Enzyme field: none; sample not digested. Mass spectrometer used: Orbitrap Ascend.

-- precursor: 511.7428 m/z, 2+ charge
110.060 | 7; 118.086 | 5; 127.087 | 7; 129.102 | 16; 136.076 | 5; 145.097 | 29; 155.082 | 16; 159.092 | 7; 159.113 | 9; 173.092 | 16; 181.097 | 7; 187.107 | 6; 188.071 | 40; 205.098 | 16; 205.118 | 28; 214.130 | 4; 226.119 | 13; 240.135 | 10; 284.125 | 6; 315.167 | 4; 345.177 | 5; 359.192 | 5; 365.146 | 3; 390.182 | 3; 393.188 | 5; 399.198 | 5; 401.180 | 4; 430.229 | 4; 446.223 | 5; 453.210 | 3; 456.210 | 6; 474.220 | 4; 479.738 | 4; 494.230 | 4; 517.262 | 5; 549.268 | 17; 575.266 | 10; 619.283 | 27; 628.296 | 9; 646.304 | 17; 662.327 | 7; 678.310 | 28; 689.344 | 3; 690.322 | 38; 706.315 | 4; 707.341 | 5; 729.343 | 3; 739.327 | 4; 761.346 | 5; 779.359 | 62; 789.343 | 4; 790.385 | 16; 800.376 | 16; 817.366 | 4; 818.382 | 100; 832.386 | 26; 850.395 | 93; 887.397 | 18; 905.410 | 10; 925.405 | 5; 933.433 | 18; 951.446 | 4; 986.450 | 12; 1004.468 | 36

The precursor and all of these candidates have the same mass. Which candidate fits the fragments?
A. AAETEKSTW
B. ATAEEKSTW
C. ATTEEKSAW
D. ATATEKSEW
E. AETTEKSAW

Candidate D. Looking at matched b and y ions, we get 3 for A, 7 for B, 5 for C, 11 for D and 3 for E.

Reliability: very high
Peak identities: [(145.097, "a2"), (155.082, "b2-18"), (159.092, "immonium W"), (173.092, "b2"), (205.098, "y1"), (226.119, "b3-18"), (345.177, "b4"), (359.192, "int. TEK"), (390.182, "y6^2"), (430.229, "int. ATEK"), (446.223, "a5"), (456.210, "b5-18"), (474.220, "b5"), (549.268, "y4"), (678.310, "y5"), (689.344, "b7"), (761.346, "y6-18"), (779.359, "y6"), (800.376, "b8-18"), (832.386, "y7-18"), (850.395, "y7"), (933.433, "y8-18"), (951.446, "y8")]